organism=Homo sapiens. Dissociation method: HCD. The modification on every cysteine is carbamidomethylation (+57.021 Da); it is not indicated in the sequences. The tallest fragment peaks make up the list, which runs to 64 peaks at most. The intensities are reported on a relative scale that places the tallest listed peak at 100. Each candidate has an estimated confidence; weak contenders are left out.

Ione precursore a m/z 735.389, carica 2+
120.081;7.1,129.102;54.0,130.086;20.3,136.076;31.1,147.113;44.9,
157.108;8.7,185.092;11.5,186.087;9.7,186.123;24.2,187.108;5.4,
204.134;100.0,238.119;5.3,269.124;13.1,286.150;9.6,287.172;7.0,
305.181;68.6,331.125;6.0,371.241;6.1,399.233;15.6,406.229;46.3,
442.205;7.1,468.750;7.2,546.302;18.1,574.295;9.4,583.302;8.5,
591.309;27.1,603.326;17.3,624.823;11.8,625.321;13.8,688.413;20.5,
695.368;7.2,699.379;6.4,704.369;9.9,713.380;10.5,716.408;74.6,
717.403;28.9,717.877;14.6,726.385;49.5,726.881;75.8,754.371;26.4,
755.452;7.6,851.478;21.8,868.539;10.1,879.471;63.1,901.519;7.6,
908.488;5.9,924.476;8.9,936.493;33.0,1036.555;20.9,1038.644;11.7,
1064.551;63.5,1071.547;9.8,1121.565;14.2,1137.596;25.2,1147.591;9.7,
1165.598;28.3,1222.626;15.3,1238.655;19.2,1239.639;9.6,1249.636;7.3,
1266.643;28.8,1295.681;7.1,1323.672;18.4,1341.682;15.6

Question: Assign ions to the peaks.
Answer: Imm-F (120.081), y1-H2O (129.102), y1-NH3 (130.086), Imm-Y (136.076), y1 (147.113), internal GQ (186.087), y2-H2O (186.123), y2-NH3 (187.108), y2 (204.134), b2-NH3 (269.124), b2 (286.150), y3-H2O (287.172), y3 (305.181), a3 (371.241), b3 (399.233), y4 (406.229), b8 2+ (468.750), b4 (546.302), b10-H2O 2+ (574.295), b10 2+ (583.302), y6 (591.309), b5 (603.326), b11-H2O 2+ (624.823), b11-H2O 2+ 13C (625.321), a6 (688.413), b6-NH3 (699.379), b6 (716.408), parent-H2O 2+ (726.385), parent-NH3 2+ (726.881), y7 (754.371), a7 (851.478), b7 (879.471), y9 (924.476), b8 (936.493), a9 (1036.555), b9 (1064.551), y10 (1071.547), a10 (1137.596), b10-H2O (1147.591), b10 (1165.598), a11 (1238.655), b11 (1266.643), b12 (1323.672)

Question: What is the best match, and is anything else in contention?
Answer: {"REIFGLYGQTTGK": 0.99}

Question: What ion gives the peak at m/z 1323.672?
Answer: m/z 1323.672 is identified as b12, representing the first 12 residues (REIFGLYGQTTG), charge 1+.

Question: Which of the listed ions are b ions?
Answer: b2, b3, b4, b5, b6, b7, b8, b9, b10, b11 and b12.